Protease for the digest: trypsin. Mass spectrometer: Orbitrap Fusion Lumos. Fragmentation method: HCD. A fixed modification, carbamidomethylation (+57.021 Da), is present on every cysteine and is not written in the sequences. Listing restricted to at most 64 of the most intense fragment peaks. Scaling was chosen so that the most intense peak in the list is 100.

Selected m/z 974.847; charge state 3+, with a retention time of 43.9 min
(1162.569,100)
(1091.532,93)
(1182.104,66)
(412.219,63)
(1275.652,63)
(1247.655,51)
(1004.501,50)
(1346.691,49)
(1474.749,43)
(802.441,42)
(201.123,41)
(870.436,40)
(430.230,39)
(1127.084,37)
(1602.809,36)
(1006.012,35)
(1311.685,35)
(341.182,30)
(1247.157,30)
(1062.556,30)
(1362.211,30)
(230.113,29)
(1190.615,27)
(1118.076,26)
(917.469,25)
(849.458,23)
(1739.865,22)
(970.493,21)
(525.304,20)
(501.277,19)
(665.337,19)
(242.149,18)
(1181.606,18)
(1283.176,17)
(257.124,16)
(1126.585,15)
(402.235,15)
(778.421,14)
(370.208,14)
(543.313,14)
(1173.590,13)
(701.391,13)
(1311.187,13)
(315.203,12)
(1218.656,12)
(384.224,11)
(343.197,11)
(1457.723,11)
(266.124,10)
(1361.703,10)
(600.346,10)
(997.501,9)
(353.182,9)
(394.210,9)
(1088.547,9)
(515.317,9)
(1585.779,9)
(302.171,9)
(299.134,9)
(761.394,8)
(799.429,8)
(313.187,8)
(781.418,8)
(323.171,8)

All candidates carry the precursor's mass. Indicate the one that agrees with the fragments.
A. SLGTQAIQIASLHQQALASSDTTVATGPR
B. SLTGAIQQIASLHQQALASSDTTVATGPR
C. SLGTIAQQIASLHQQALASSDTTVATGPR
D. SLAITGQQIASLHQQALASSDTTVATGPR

SLTGAIQQIASLHQQALASSDTTVATGPR, choice B.

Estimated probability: 99%
Identified fragments: 501.277 [y5] | 600.346 [y6 +V] | 701.391 [y7 +T] | 802.441 [y8 +T] | 917.469 [y9 +D] | 1004.501 [y10 +S] | 1091.532 [y11 +S] | 1162.569 [y12 +A] | 1275.652 [y13 +L] | 1346.691 [y14 +A] | 1474.749 [y15 +Q] | 1602.809 [y16 +Q] | 1739.865 [y17 +H] | 870.436 [y17++] | 970.493 [y19++ +SL] | 1006.012 [y20++ +A] | 1062.556 [y21++ +I] | 1126.585 [y22++ +Q] | 1190.615 [y23++ +Q] | 1311.187 [y26++ +GAI] | 1361.703 [y27++ +T] | 201.123 [b2 +SL] | 302.171 [b3 +T] | 430.230 [b5 +GA] | 543.313 [b6 +I] | 799.429 [b8 +QQ] | 1247.157 [b25++] | 665.337 [y14-NH3++] | 1457.723 [y15-NH3] | 1585.779 [y16-NH3] | 997.501 [y20-NH3++] | 1118.076 [y22-NH3++] | 1181.606 [y23-H2O++] | 1182.104 [y23-NH3++] | 341.182 [b4-H2O] | 412.219 [b5-H2O] | 525.304 [b6-H2O] | 781.418 [b8-H2O] | 402.235 [a5] | 515.317 [a6] | 230.113 [TGA internal] | 242.149 [IQ internal] | 257.124 [QQ internal] | 266.124 [HQ internal] | 313.187 [AIQ internal] | 343.197 [LTGA internal] | 370.208 [IQQ internal] | 384.224 [QALA internal] | 1127.084 [y22++ isotope] | 1247.655 [b25++ isotope] | 1311.685 [y26++ isotope] | 1362.211 [y27++ isotope]